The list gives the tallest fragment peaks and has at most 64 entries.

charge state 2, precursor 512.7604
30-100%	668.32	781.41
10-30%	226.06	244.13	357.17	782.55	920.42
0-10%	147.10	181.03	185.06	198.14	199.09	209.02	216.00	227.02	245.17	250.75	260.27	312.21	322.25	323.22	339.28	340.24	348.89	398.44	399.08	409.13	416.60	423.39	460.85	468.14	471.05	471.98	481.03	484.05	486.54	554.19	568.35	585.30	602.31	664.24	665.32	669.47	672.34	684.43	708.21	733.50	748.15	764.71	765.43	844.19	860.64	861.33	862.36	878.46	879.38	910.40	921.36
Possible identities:
* NEINMYIK [firm]
Molecular formula: C45H73N11O14S | Calculated mass: 1023.5059 Da | Intensity explained: 71% | Bonds covered: 5 of 7 | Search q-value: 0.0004 | Source protein: DNA integrity scanning protein DisA (disA, P37573) | Neutral mass: 1023.506 Da | Residues whose order the peaks leave open: N1-E2, N4-M5
Ion assignments: {"147.10": "y1", "226.06": "b2-H2O", "244.13": "b2", "260.27": "y2", "339.28": "b3-H2O", "340.24": "b3-NH3", "357.17": "b3", "423.39": "y3", "585.30": "b5-NH3", "602.31": "b5", "668.32": "y5", "669.47": "y5 iso1", "765.43": "b6", "781.41": "y6", "782.55": "y6 iso1", "861.33": "b7-NH3", "862.36": "b7-NH3 iso1", "878.46": "b7", "879.38": "b7 iso1"}

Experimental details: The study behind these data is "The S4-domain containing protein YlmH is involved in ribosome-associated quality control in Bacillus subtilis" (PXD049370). Sample from Bacillus subtilis subsp. subtilis str. 168. FLAG-tagged protein pulled down with anti-FLAG M2 beads from LB-grown cells, SDS-PAGE, in-gel trypsin digestion, C18 cleanup; Easy-nLC 1200, 50 cm C18 column, 60 min gradient, Q Exactive Plus, HCD, label-free. Enzyme used for proteolysis: trypsin. Analysis was carried out on Q Exactive Plus. Fragment m/z values are accurate only to about 0.5.